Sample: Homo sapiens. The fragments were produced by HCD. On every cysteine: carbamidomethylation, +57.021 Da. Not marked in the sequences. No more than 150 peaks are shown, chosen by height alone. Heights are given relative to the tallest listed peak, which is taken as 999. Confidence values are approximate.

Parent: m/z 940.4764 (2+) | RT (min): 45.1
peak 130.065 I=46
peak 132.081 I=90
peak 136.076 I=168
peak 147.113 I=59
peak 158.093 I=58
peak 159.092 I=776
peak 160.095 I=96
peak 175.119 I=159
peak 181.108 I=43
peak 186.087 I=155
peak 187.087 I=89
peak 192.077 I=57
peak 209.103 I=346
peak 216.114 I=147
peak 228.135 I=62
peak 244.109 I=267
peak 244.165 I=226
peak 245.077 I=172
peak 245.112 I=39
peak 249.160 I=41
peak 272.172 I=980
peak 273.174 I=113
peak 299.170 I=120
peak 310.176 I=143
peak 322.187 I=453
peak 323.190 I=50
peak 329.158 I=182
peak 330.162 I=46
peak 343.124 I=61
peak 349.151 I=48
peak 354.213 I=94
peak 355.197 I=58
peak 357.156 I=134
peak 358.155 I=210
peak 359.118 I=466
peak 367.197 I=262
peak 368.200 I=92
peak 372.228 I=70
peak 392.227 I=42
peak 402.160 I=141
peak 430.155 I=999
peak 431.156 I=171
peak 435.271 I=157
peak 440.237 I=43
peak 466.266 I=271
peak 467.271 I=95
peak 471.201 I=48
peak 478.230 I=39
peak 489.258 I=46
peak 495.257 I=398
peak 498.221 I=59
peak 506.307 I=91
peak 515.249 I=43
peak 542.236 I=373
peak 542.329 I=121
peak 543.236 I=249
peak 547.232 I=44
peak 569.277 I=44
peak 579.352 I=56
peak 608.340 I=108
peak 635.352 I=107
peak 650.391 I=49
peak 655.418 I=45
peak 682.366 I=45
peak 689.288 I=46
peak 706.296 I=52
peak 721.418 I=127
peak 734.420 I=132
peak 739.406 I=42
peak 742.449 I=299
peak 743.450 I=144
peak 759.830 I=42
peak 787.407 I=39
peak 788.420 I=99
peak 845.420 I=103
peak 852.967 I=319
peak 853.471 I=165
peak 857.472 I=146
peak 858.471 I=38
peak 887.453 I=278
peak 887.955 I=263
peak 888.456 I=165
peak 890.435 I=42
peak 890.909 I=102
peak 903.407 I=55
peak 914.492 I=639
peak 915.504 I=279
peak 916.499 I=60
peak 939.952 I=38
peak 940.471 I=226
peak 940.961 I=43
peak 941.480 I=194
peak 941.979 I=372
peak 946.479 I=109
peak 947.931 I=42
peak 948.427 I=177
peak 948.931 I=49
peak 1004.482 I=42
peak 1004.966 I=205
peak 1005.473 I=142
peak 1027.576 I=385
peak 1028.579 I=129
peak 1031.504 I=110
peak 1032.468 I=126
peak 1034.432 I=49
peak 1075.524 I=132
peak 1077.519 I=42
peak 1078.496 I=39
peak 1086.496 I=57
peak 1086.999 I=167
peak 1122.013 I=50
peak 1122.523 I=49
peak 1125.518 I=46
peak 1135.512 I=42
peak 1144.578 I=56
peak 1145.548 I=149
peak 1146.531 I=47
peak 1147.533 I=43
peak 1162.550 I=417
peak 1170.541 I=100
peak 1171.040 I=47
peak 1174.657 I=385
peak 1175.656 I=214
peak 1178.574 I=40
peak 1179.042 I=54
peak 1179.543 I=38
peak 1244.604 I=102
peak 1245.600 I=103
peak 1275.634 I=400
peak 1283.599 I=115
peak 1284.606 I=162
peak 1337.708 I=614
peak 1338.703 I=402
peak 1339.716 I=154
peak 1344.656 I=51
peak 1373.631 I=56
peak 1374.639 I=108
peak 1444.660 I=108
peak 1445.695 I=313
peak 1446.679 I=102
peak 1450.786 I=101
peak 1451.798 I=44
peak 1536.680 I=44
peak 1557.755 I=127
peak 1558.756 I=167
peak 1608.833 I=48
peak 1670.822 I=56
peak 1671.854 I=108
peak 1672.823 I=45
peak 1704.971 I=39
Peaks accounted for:
y1 +K: 147.113
y2 +P: 244.165
y3 +Q: 372.228
y5 +GL: 542.329
y6 +L: 655.418
y7 +S: 742.449
y8 +N[Deamidated]: 857.472
y9 +G: 914.492
y10 +L: 1027.576
y11 +F: 1174.657
y12 +Y: 1337.708
y13 +I: 1450.786
b2 +DE: 245.077
b3 +N: 359.118
b4 +A: 430.155
b6 +IY: 706.296
y3-18: 354.213
y3-17: 355.197
b6-17: 689.288
a4: 402.160
prec^2: 940.471
internal-NAI: 299.170
internal-AIYF: 495.257
Y immonium: 136.076
b4+i: 431.156
y7+i: 743.450
y8+i: 858.471
y10+i: 1028.579
y11+i: 1175.656
y12+i: 1338.703
y12+2i: 1339.716
y13+i: 1451.798
Assignment: DENAIYFLGN[Deamidated]SLGLQPK [secure, 99%]
Modifications: deamidation on N10; Precursor mass error: +1.0 ppm; Neutral mass: 1878.938 Da
Apparently also in the isolation window: AHLLAEVIENLECDPR/2 at m/z 939.97, with y1 175.119, b2 209.103, y2 272.172, b3 322.187, b4 435.271, b5 506.307, y4 547.232, b6 635.352, b7 734.420, y11 1373.631, y13 1557.755